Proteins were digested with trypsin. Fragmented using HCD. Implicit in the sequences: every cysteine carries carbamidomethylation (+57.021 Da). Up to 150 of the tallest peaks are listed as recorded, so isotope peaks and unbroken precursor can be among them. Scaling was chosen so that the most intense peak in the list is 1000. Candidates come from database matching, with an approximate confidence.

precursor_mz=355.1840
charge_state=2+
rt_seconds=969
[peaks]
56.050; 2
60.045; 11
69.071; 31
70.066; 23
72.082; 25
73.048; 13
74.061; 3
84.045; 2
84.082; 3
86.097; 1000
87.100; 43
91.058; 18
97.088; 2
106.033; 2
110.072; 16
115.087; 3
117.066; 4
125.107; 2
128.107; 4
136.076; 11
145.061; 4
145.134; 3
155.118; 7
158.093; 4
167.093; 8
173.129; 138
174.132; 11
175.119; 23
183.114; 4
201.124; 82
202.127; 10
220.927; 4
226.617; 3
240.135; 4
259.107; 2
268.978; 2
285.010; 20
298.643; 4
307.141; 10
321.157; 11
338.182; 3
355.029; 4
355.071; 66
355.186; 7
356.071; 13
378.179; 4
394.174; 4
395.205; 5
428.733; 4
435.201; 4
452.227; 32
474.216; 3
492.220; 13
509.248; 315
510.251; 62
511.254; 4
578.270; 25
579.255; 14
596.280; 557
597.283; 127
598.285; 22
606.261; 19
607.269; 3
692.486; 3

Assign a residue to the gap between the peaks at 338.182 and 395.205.
The gap equals 57.023 and corresponds to glycine (G), which has a residue mass of 57.021.

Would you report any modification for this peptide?
The answer is no.

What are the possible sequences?
ISGGGYR
Match confidence: near certain, 99%
Could also be: -

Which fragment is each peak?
{"60.045": "immonium S", "86.097": "immonium L/I", "87.100": "immonium L/I+i", "117.066": "int(SG-CO)", "136.076": "immonium Y", "145.061": "int(SG)", "158.093": "y1-NH3", "173.129": "a2", "174.132": "a2+i", "175.119": "y1", "183.114": "b2-H2O", "201.124": "b2", "202.127": "b2+i", "226.617": "y4^2", "240.135": "b3-H2O", "259.107": "int(SGGG)", "298.643": "y6^2", "321.157": "y2-NH3", "338.182": "y2", "355.186": "precursor^2", "378.179": "y3-NH3", "395.205": "y3", "435.201": "y4-NH3", "452.227": "y4", "492.220": "y5-NH3", "509.248": "y5", "510.251": "y5+i", "511.254": "y5+2i", "578.270": "y6-H2O", "579.255": "y6-NH3", "596.280": "y6", "597.283": "y6+i", "598.285": "y6+2i"}

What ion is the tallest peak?
The ion observed at m/z 86.097 is immonium L/I. It represents the immonium ion of leucine or isoleucine.

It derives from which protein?
Fibrinogen beta chain (FGB, P02675), residues 66 to 72.

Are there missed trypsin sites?
No site was missed.